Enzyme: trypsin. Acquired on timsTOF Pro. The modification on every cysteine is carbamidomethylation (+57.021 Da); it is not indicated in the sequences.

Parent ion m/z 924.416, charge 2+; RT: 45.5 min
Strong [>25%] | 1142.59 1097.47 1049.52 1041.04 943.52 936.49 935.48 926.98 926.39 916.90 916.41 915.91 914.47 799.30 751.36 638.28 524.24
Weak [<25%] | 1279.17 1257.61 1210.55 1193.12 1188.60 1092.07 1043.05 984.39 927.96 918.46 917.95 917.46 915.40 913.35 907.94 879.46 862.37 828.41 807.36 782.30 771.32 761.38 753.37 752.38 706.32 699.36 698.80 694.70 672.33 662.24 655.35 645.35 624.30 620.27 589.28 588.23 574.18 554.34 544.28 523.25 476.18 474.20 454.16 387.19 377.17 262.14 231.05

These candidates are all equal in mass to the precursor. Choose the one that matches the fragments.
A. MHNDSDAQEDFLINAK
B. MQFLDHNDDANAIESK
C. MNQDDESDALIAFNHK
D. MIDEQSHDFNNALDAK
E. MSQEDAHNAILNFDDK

Option E: MSQEDAHNAILNFDDK.

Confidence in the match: very high, 99%
Peak identities:
* 262.14 = y2
* 377.17 = y3
* 476.18 = b4
* 524.24 = y4
* 574.18 = b5-NH3
* 620.27 = y5-H2O
* 638.28 = y5
* 662.24 = b6
* 751.36 = y6
* 799.30 = b7
* 913.35 = b8
* 915.40 = parent-H2O++
* 915.91 = parent-NH3++
* 916.41 = parent-NH3++ isotope
* 918.46 = y8-NH3
* 935.48 = y8
* 936.49 = y8 isotope
* 984.39 = b9
* 1049.52 = y9
* 1097.47 = b10
* 1210.55 = b11
* 1257.61 = y11